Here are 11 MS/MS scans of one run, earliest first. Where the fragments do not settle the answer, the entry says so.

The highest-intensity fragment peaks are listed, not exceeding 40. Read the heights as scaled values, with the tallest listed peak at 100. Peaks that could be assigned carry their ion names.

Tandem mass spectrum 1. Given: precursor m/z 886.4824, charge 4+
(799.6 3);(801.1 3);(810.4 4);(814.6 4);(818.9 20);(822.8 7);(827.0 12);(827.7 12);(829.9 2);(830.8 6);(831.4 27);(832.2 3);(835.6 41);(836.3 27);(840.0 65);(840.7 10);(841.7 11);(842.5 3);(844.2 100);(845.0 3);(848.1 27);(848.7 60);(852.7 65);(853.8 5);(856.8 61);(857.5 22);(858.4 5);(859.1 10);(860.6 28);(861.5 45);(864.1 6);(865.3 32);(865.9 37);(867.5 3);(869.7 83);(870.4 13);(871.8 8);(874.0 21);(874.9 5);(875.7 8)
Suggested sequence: no confident match

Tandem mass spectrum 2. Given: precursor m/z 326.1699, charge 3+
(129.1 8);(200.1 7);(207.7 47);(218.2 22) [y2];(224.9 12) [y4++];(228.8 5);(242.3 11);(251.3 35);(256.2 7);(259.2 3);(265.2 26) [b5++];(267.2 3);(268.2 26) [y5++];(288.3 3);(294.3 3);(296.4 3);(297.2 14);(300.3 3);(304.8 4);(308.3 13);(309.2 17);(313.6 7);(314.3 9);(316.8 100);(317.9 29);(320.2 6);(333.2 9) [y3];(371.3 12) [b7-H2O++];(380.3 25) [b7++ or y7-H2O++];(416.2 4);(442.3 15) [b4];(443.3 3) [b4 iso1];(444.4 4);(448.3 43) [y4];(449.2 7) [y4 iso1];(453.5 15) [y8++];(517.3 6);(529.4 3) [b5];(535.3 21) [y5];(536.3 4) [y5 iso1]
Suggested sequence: AKEISDDAK [99%]
Modifications: none | Elemental formula: C40H69N11O17 | Theoretical neutral mass: 975.4873 Da | Error: +0.6 ppm | Explained intensity: 41%

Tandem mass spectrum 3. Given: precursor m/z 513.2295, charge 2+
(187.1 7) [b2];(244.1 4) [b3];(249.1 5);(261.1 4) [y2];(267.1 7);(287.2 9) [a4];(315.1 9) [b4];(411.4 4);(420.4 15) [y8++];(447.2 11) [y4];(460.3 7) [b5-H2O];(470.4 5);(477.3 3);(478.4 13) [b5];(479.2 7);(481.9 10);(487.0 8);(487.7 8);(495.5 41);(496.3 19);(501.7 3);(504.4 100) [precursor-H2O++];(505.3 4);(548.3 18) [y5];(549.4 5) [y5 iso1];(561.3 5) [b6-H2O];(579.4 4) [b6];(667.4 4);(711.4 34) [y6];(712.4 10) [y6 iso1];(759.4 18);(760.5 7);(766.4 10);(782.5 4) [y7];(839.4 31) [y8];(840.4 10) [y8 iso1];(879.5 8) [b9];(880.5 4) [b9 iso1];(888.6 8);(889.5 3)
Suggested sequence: GEGAYTGENK [99%]
Modifications: none | Elemental formula: C42H64N12O18 | Theoretical neutral mass: 1024.4462 Da | Error: -1.7 ppm | Explained intensity: 64%

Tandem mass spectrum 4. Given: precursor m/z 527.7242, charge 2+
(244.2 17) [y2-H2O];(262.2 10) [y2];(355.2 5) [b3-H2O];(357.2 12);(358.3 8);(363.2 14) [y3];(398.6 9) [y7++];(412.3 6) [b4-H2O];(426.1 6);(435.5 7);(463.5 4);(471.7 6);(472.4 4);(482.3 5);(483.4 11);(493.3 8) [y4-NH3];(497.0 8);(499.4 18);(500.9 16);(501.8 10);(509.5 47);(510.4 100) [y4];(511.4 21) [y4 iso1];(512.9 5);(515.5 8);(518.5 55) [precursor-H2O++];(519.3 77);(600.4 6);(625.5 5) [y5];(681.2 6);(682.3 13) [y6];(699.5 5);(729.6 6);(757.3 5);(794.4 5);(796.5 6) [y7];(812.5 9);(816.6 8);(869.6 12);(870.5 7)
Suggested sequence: EENGDFTSR [98%]
Modifications: none | Elemental formula: C42H63N13O19 | Theoretical neutral mass: 1053.4363 Da | Error: -2.3 ppm | Explained intensity: 46%

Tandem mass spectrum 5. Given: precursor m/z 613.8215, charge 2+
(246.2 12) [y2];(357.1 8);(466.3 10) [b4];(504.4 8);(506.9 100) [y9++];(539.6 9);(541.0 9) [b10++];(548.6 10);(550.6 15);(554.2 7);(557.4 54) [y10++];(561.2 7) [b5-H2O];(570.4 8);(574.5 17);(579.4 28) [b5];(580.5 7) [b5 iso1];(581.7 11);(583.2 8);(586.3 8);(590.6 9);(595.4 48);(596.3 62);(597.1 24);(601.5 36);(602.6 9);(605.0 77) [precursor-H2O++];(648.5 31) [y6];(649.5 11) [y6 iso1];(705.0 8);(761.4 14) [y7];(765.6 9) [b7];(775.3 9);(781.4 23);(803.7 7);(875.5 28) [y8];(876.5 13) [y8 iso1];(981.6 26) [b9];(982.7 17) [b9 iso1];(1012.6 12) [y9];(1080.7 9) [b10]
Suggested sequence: ITHNLGETDVK [99%]
Modifications: none | Elemental formula: C52H87N15O19 | Theoretical neutral mass: 1225.6303 Da | Error: -1.5 ppm | Explained intensity: 58%

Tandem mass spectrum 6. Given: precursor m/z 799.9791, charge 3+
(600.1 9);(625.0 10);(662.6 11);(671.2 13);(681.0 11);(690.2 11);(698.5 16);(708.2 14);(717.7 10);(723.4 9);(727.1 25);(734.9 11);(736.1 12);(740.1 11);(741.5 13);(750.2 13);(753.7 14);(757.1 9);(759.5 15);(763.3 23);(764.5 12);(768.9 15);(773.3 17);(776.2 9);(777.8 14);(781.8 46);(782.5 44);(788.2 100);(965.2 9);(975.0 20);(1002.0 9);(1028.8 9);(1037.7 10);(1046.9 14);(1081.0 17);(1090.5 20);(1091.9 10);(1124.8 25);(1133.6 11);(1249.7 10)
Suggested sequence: unassigned

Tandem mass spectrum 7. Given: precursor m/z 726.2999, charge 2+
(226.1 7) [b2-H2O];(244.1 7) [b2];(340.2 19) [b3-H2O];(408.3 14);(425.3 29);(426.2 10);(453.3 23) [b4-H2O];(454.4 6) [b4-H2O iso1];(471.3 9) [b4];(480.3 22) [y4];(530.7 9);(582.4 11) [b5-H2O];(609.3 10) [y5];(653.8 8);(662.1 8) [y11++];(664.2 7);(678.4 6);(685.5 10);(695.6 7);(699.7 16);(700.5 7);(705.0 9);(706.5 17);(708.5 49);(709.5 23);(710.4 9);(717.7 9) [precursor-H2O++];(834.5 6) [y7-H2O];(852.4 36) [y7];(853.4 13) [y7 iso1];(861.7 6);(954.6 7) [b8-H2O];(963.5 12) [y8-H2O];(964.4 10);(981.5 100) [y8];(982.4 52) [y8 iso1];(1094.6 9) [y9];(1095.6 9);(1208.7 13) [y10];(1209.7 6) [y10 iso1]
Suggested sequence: ENNIEENEDMSK [99%]
Modifications: none | Elemental formula: C56H90N16O27S | Theoretical neutral mass: 1450.5882 Da | Error: -2.0 ppm | Explained intensity: 60%

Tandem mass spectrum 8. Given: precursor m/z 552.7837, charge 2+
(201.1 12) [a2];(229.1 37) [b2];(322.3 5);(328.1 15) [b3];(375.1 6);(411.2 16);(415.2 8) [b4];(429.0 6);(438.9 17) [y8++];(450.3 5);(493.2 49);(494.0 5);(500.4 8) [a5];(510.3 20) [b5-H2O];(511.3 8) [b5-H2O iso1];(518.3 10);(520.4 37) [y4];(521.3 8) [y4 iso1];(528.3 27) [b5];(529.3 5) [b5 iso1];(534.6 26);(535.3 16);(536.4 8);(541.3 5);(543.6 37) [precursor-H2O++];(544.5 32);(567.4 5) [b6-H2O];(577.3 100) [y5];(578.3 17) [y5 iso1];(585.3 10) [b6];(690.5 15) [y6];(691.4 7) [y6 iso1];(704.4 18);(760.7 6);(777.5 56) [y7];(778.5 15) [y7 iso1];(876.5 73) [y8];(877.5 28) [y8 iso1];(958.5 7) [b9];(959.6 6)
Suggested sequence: VEVSLGPEM(ox)K [99%]
Modifications: oxidation on M9 | Elemental formula: C47H81N11O17S | Theoretical neutral mass: 1103.5533 Da | Error: -0.4 ppm | Explained intensity: 72%

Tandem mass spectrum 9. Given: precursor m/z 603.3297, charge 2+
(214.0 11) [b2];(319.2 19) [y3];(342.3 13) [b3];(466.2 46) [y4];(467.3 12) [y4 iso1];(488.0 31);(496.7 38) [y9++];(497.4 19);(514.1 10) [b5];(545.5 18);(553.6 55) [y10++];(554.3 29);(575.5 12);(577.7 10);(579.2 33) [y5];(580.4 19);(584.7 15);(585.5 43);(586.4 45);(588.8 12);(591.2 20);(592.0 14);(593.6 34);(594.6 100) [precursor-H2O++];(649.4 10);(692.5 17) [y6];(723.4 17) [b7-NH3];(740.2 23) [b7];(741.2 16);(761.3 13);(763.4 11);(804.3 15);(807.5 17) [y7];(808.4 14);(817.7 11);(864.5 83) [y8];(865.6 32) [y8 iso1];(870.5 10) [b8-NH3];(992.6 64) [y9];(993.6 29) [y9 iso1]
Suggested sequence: VNQGDLLFTAK [99%]
Modifications: none | Elemental formula: C54H88N14O17 | Theoretical neutral mass: 1204.6452 Da | Error: -0.3 ppm | Explained intensity: 61%

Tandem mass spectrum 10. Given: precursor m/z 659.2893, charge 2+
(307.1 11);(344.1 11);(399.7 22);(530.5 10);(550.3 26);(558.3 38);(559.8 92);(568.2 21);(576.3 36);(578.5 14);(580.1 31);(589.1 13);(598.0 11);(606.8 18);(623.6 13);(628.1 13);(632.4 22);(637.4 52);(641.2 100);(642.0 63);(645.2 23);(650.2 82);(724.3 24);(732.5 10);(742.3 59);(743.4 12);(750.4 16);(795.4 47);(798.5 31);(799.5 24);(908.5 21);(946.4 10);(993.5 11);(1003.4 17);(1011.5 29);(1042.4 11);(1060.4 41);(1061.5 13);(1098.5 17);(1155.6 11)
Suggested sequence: not identified

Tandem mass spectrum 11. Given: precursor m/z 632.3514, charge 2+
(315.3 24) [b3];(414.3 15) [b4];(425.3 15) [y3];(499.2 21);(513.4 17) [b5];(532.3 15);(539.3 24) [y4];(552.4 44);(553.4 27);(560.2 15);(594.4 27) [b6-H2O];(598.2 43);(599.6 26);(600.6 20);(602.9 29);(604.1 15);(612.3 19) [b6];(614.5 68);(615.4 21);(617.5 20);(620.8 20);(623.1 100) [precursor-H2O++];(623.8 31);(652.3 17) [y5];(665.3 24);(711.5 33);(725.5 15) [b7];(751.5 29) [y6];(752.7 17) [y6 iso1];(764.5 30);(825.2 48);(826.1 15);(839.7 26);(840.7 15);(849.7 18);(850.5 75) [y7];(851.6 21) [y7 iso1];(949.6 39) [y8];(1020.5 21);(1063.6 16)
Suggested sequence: SNLVVVINYDK [99%]
Modifications: none | Elemental formula: C57H94N14O18 | Theoretical neutral mass: 1262.6871 Da | Error: +0.9 ppm | Explained intensity: 41%

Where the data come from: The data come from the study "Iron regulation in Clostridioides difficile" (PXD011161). Material from Clostridioides difficile 050-P50-2011 was analysed. The study examines how Clostridioides difficile adapts to iron limitation and what role the ferric uptake regulator Fur plays, using transcriptomics, proteomics and metabolomics. Wild type and a fur mutant were grown in minimal medium with low (0.2 µM) or high (15 µM) iron and harvested in exponential phase. Sample conditions: material: cells (cytoplasmic proteome); genotype: wild type; treatment: high iron; dose: 15 µM iron; time: exponential growth phase; medium: Clostridium difficile minimal medium (CDMM). Digestion was done with trypsin. MS instrument: LTQ Orbitrap Elite | fragmentation: CID. Low-resolution MS/MS; allow 0.5 m/z on fragment masses.